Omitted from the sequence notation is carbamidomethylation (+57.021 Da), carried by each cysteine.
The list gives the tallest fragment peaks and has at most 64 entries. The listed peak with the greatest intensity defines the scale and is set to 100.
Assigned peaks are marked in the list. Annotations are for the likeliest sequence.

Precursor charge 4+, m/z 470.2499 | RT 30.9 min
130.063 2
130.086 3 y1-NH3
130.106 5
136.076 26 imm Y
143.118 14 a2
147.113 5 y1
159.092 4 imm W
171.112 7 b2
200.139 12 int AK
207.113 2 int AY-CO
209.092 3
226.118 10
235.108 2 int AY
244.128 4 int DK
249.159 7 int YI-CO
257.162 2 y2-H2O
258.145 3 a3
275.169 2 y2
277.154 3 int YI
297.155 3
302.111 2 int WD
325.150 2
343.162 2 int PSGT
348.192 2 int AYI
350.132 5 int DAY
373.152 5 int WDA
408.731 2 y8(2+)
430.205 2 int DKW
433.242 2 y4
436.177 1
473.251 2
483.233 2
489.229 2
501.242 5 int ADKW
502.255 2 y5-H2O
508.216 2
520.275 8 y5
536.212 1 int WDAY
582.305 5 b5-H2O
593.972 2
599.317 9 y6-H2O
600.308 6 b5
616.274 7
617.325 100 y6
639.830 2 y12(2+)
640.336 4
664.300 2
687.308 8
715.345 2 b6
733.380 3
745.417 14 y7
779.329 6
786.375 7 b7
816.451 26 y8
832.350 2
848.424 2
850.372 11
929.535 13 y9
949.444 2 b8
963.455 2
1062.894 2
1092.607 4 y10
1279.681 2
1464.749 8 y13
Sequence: VADKWDAYIAKPSGTQK
P(correct): 0.99
Modified residues: none; Theoretical neutral mass: 1876.9683 Da; Mass error: +1.2 ppm; Backbone bonds with an ion: 13 of 16; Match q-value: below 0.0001; From protein: Dienelactone hydrolase domain-containing protein (SMACR_09624, A0A8S8ZB47); Position in protein: 27-43; Taxon: Sordaria macrospora; Neutral mass: 1876.970 Da; Stretches of unproven order: V1-A2, D3-K4, G14-T15

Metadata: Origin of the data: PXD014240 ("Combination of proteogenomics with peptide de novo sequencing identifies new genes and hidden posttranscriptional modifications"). Biological source: Sordaria macrospora. Experimental condition: strain: R19027 (wild type); genotype: wild type; genome: PRJNA391581; material: mycelium; time: 7 days; medium: BMM liquid medium; method: trypsin digestion, pH 8. Proteins were cut into peptides with trypsin.